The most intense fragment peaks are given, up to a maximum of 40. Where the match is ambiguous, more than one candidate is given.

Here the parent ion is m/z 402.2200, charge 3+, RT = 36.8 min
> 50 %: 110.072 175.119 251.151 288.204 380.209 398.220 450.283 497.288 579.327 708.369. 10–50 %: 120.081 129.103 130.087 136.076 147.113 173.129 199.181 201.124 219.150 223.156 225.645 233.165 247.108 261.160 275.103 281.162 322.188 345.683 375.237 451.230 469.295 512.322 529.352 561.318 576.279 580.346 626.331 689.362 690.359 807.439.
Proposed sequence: HLFVEEFRK (0.99)
Chemical formula: C57H85N15O14 | Explained intensity: 67% | Cleavages seen: 6 of 8 | Protein: Probable tubulin polyglutamylase TTLL9 (TTLL9, Q3SXZ7) | Precursor neutral mass: 1203.638 Da
Marked peaks:
* 380.209 = b3-H2O
* 398.220 = b3
* 251.151 = b2
* 579.327 = y4
* 110.072 = imm(H)
* 708.369 = y5
* 450.283 = y3
* 497.288 = b4
* 120.081 = imm(F)
* 690.359 = y5-H2O
* 223.156 = a2
* 129.103 = y1-H2O
* 281.162 = y4-H2O 2+
* 345.683 = y5-H2O 2+
* 225.645 = y3 2+
* 561.318 = y4-H2O
* 626.331 = b5
* 147.113 = y1
* 807.439 = y6
* 130.087 = y1-NH3
* 233.165 = int(LF-CO)
* 261.160 = int(LF)
* 469.295 = a4

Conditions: Organism: Homo sapiens. The data were collected using HCD fragmentation.